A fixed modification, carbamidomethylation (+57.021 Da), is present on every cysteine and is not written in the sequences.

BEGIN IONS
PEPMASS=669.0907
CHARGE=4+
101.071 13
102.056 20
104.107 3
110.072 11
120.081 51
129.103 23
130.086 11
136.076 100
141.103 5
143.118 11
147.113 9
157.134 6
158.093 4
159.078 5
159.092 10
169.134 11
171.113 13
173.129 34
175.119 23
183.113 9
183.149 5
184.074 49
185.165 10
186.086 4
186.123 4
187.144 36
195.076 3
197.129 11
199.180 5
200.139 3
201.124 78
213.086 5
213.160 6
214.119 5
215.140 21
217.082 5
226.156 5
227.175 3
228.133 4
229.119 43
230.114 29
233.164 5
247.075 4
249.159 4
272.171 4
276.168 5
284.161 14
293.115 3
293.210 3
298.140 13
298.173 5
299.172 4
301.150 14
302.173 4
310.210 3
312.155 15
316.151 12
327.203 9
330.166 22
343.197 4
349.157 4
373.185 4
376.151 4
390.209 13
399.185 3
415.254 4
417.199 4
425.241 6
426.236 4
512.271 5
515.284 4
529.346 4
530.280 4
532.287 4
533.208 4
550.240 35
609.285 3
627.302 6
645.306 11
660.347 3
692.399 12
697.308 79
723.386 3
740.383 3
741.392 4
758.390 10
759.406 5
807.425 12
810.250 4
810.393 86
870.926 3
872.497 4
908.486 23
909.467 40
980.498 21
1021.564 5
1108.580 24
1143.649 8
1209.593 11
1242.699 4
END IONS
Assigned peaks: 101.071 is immonium Q, 102.056 is immonium E, 120.081 is immonium F, 136.076 is immonium Y, 143.118 is AV-CO internal, 158.093 is y1-NH3, 171.113 is AV internal, 175.119 is y1, 185.165 is VI-CO internal, 187.144 is TL-CO internal, 197.129 is TL-H2O internal, 201.124 is a2, 213.160 is VI internal, 215.140 is TL internal, 217.082 is DT internal, 229.119 is b2, 230.114 is TQ internal, 276.168 is y2, 293.115 is YE internal, 298.140 is LSD-H2O internal, 299.172 is QAV internal, 301.150 is TQA internal, 302.173 is a3, 312.155 is b3-H2O, 316.151 is LSD internal, 330.166 is b3, 343.197 is ITQ internal, 349.157 is y5++, 373.185 is y3-NH3, 390.209 is y3, 415.254 is TVTI internal, 417.199 is DTLS internal, 425.241 is b4-H2O, 512.271 is b5-H2O, 530.280 is b5, 533.208 is y4-NH3, 550.240 is y4, 627.302 is b6-H2O, 645.306 is b6, 697.308 is y5, 740.383 is b7-H2O, 758.390 is b7, 810.393 is y6, 909.467 is y7, 980.498 is y8, 1209.593 is y10
Possible peptides:
1. LDTLSDLYETVTITQAVIFCNTR: 99%
Mods: only the fixed ones | Elemental formula: C117H189N29O40S | Calculated mass: 2672.3367 Da | Matched intensity: 68% | Backbone bonds with an ion: 14 of 22 | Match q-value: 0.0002 | Protein match: ATP-dependent RNA helicase eIF4A (tif-1, Q7RV88) | Precursor neutral mass: 2672.334 Da

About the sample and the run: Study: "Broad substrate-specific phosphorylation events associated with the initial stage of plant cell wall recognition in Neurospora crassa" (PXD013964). Organism(s): Neurospora crassa. Recorded for this sample: strain: FGSC 2489; genotype: wild type; medium: Vogel's salts, pre-grown on 2% sucrose; treatment: D-galacturonic acid + L-rhamnose; dose: 1 mM each; time: 2 minute. Protease used: trypsin. The instrument was Q Exactive.